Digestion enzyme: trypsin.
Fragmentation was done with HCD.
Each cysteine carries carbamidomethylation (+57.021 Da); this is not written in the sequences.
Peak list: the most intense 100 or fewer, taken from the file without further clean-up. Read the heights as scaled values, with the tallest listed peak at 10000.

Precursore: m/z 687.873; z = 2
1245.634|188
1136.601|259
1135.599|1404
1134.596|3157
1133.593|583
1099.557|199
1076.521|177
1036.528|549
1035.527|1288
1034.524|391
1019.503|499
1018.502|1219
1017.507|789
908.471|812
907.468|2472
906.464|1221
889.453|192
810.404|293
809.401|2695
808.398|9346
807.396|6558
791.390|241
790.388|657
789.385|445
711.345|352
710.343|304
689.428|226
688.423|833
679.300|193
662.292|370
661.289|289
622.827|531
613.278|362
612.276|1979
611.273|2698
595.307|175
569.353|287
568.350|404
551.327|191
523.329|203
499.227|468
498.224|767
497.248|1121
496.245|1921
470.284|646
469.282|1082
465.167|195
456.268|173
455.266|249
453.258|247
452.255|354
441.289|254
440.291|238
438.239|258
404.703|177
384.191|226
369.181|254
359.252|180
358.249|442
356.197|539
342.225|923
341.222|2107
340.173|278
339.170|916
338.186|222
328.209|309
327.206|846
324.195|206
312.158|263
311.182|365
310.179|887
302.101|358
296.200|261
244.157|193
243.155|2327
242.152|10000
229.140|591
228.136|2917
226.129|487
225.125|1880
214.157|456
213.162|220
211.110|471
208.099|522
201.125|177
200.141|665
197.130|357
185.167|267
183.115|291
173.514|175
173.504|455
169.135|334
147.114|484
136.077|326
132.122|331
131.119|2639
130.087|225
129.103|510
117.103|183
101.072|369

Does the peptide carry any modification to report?
Yes, the peptide is modified: deamidation on N8.

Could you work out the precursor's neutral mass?
The m/z less the proton mass (1.00728), all multiplied by 2, is 1373.731 Da.

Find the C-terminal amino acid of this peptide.
Lysine, K.

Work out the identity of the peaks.
101.072 is imm. Q | 129.103 is y1-H2O | 130.087 is y1-NH3 | 136.077 is imm. Y | 147.114 is y1 | 169.135 is int VP-CO | 197.130 is int VP | 200.141 is int QV-CO | 214.157 is a2 | 225.125 is b2-NH3 | 226.129 is b2-NH3 isotope | 228.136 is int QV | 229.140 is int QV isotope | 242.152 is b2 | 243.155 is b2 isotope | 244.157 is b2 2nd isotope | 296.200 is int VPV | 302.101 is int N(deam)GE | 310.179 is y2 | 311.182 is y2 isotope | 312.158 is int PVN(deam) | 324.195 is b3-NH3 | 327.206 is int VQV | 328.209 is int VQV isotope | 341.222 is b3 | 342.225 is b3 isotope | 356.197 is int QVQ | 369.181 is int PVN(deam)G | 441.289 is a4 | 452.255 is b4-NH3 | 455.266 is int QVQV | 465.167 is int N(deam)GEY | 469.282 is b4 | 470.284 is b4 isotope | 496.245 is y4 | 497.248 is y4 isotope | 498.224 is int PVN(deam)GE | 499.227 is int PVN(deam)GE isotope | 551.327 is b5-NH3 | 568.350 is b5 | 569.353 is b5 isotope | 611.273 is y5 | 612.276 is y5 isotope | 613.278 is y5 2nd isotope | 661.289 is int PVN(deam)GEY | 710.343 is y6 | 789.385 is y7-H2O | 807.396 is y7 | 906.464 is y8 | 1017.507 is y9-NH3 | 1034.524 is y9 | 1133.593 is y10

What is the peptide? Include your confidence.
  LQVQVPVN(deam)GEYK (almost certain)

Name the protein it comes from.
ATP phosphoribosyltransferase (HIS1, P00498), residues 101 to 112.

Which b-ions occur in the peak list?
b2, b3, b4 and b5.

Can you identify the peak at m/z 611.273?
m/z 611.273 = y5; the last 5 residues (NGEYK), charge 1+.